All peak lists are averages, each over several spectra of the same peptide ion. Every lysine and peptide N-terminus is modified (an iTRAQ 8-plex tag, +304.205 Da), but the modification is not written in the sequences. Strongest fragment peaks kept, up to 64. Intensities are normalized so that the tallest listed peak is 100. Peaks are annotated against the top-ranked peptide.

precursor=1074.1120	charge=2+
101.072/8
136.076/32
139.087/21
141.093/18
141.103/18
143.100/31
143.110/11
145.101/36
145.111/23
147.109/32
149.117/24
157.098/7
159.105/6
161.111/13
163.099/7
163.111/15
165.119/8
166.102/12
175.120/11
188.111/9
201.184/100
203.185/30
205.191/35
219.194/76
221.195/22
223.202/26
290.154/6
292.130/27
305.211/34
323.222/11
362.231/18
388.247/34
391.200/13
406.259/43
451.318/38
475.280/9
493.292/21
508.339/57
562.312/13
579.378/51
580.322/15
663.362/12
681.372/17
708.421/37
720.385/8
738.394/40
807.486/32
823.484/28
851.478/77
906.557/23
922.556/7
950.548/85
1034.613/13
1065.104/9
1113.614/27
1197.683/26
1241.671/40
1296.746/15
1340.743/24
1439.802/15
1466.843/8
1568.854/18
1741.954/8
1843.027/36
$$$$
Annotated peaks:
101.072,imm Q
136.076,imm Y
292.130,internal YQ
305.211,intact tag
391.200,internal VYQ
406.259,b1
451.318,y1
475.280,b2-H2O
493.292,b2
508.339,y2
562.312,b3-H2O
579.378,y3
580.322,b3
663.362,b4-H2O
681.372,b4
708.421,y4
720.385,b5-H2O
738.394,b5
807.486,y5
823.484,a6
851.478,b6
906.557,y6
922.556,a7
950.548,b7
1034.613,y7
1065.104,precursor-H2O++
1113.614,b8
1197.683,y8
1241.671,b9
1296.746,y9
1340.743,b10
1439.802,b11
1466.843,y11
1568.854,b12
1741.954,y14
Leading candidate: TSSTGLVYQVVEAGK, 99%
Modifications: only the fixed ones
Molecular formula: C81[13C]14H159N23[15N]2O30
Matched intensity: 57%
Order not shown by the fragments: none

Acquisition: Origin (species): Escherichia coli. Fragmentation by HCD.